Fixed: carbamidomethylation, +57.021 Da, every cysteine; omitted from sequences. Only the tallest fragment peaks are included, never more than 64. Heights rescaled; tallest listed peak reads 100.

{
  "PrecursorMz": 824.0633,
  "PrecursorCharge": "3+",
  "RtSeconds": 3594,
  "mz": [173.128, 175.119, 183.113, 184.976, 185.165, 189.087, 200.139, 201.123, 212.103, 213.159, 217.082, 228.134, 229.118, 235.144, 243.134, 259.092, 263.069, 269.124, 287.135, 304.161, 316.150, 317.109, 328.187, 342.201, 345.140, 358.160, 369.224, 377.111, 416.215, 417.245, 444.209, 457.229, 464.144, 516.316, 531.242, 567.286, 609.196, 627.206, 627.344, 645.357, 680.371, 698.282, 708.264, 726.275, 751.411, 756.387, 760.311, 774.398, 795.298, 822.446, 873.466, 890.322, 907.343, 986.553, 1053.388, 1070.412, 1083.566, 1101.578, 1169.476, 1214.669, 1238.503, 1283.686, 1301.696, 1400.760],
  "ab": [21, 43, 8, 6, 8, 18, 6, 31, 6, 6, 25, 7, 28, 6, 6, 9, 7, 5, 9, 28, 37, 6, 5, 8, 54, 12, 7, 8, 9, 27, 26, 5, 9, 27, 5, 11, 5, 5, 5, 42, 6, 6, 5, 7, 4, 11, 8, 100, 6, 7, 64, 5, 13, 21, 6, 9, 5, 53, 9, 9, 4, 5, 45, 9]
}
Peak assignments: [(175.12, "y1"), (304.16, "y2"), (417.25, "y3"), (516.32, "y4"), (645.36, "y5"), (774.40, "y6"), (873.47, "y7"), (986.55, "y8"), (1101.58, "y9"), (1214.67, "y10"), (1301.70, "y11"), (1400.76, "y12"), (217.08, "b2"), (345.14, "b3"), (444.21, "b4"), (531.24, "b5"), (760.31, "b7"), (907.34, "b8"), (1070.41, "b9"), (1169.48, "b10"), (287.14, "y2-NH3"), (627.34, "y5-H2O"), (756.39, "y6-H2O"), (1083.57, "y9-H2O"), (1283.69, "y11-H2O"), (890.32, "b8-NH3"), (1053.39, "b9-NH3"), (1238.50, "b11-H2O"), (189.09, "a2"), (416.22, "a4"), (173.13, "internal SI-CO"), (183.11, "internal SI-H2O"), (185.17, "internal LV-CO"), (200.14, "internal QV-CO"), (201.12, "internal SI"), (213.16, "internal LV"), (228.13, "internal QV"), (229.12, "internal ID"), (243.13, "internal IE"), (259.09, "internal EE"), (263.07, "internal DM[Oxidation]"), (316.15, "internal SID"), (317.11, "internal SND"), (328.19, "internal DLV"), (342.20, "internal IDL"), (358.16, "internal VEE"), (377.11, "internal NDM[Oxidation]"), (457.23, "internal DLVE"), (464.14, "internal SNDM[Oxidation]")]
Likeliest peptide: SEQVSNDM[Oxidation]YVSIDLVEEVIER [confident, 99%]
Mods: oxidation on M8; Molecular formula: C104H168N26O41S; From protein: Ribosome hibernation promoting factor (raiA, C7G8P2); Residues: 63-83; Species: Roseburia intestinalis

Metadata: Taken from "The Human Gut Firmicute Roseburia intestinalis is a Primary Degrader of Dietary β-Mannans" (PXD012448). In terms of species, the sample is from Roseburia intestinalis L1-82. Sample conditions: strain: L1-82; genome: PRJNA30005; medium: YCFA with 0.5% acetylated galactoglucomannan; time: mid-exponential phase. The sample was digested using trypsin. The fragmentation method was HCD, and the measurements were made on Q Exactive.